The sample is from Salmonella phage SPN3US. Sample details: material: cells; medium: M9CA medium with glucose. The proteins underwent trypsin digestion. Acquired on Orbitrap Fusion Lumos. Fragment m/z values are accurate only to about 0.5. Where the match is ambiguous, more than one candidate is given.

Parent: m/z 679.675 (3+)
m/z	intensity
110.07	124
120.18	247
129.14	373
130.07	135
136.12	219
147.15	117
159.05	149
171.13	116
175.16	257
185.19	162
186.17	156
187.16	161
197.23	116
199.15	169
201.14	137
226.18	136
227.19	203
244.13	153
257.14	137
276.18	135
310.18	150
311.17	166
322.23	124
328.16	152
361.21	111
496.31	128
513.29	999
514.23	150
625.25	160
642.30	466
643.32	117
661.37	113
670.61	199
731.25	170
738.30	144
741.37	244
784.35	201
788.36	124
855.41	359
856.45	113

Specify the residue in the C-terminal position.
Arginine, symbol R.

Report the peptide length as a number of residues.
17 residues in total.

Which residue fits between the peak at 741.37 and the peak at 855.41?
The match is asparagine (N): gap 114.04, residue mass 114.04.

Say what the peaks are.
175.16  y1
513.29  y4
257.14  y4 2+
642.30  y5
741.37  y6
855.41  y7
276.18  b2
784.35  b6
625.25  y5-NH3
643.32  y5 isotope
856.45  y7 isotope

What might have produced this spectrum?
1. FKFEMTPETANVEPQIR	0.99

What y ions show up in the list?
y1, y4, y5, y6 and y7.

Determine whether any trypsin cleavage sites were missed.
Yes, 1; the enzyme did not cut after K2.

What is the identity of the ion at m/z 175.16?
The peak at m/z 175.16 belongs to y1, i.e. the last residue (R), charge 1+.